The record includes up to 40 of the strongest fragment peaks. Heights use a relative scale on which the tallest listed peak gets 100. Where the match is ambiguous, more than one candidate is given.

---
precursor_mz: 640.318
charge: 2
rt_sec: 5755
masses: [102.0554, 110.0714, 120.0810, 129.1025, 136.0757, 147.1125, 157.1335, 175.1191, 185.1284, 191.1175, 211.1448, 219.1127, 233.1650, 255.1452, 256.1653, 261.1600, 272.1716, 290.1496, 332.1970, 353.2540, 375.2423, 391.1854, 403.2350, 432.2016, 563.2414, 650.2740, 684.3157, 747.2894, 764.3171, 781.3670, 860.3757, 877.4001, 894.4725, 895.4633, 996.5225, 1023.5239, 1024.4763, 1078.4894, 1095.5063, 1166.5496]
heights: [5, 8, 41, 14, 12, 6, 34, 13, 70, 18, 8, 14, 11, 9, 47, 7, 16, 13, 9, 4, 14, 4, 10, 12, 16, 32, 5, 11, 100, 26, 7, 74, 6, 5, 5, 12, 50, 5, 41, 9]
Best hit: LAAFLNSMC[+57.0215]PR 99%
Modified residues: carbamidomethylation on C9 | Monoisotopic mass: 1278.6213 Da | Intensity explained: 83% | Backbone bonds with an ion: 10 of 10 | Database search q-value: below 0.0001 | Source protein: Fatty-acid amide hydrolase 1 (Faah, O08914) | Protein positions: 429-439 | Taxon: Mus musculus | Precursor neutral mass: 1278.621 Da
Peak labels:
175.1191: y(1)
272.1716: y(2)
432.2016: y(3)
563.2414: y(4)
650.2740: y(5)
764.3171: y(6)
877.4001: y(7)
1024.4763: y(8)
1095.5063: y(9)
1166.5496: y(10)
185.1284: b(2)
256.1653: b(3)
403.2350: b(4)
255.1452: y(2)-NH3
747.2894: y(6)-NH3
860.3757: y(7)-NH3
1078.4894: y(9)-NH3
157.1335: a(2)
191.1175: internal AF-CO
219.1127: internal AF
233.1650: internal FL-CO
261.1600: internal FL
290.1496: internal AAF
332.1970: internal AFL
120.0810: F immonium

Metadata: Biological source: Mus musculus. Enzymatic digestion was performed using trypsin.